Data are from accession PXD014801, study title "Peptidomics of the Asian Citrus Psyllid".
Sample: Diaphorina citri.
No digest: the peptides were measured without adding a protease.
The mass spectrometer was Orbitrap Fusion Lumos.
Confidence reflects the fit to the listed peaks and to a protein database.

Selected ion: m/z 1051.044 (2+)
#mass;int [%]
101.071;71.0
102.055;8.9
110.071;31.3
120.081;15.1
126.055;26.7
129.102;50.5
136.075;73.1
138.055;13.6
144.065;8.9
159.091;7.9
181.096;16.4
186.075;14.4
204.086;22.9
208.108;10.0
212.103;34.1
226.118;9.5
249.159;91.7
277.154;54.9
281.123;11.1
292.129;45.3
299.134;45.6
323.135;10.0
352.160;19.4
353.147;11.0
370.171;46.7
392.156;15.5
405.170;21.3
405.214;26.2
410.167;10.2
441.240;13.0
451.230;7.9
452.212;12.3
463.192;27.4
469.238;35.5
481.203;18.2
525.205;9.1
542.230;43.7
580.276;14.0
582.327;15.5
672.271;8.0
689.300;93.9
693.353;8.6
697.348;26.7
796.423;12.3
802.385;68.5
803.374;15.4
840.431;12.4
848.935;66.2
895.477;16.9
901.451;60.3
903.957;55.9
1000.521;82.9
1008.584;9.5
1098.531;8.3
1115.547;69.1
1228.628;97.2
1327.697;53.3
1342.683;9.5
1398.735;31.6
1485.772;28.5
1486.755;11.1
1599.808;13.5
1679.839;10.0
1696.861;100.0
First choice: IYQPNSAVLDVVIFHRDD
How sure: very high
Next best: n/a
Mods: none; Molecular formula: C95H145N25O29; Share of listed intensity explained: 76%; Protein: Allergen Cr-PI (LOC103514781, A0A1S4EI64); Residues: 995-1012; Protein's organism: Diaphorina citri
Matched peaks:
mz,ion
405.17,y3
542.23,y4
689.30,y5
802.39,y6
901.45,y7
1000.52,y8
1115.55,y9
1228.63,y10
1327.70,y11
1398.74,y12
1485.77,y13
1599.81,y14
1696.86,y15
848.94,y15²⁺
277.15,b2
405.21,b3
525.21,y4-NH3
672.27,y5-NH3
1679.84,y15-NH3
903.96,y16-H2O²⁺
249.16,a2
212.10,int(PN)
226.12,int(QP)
281.12,int(PNS-H2O)
292.13,int(YQ)
299.13,int(PNS)
370.17,int(PNSA)
469.24,int(PNSAV)
582.33,int(PNSAVL)
101.07,immonium Q
110.07,immonium H
120.08,immonium F
136.08,immonium Y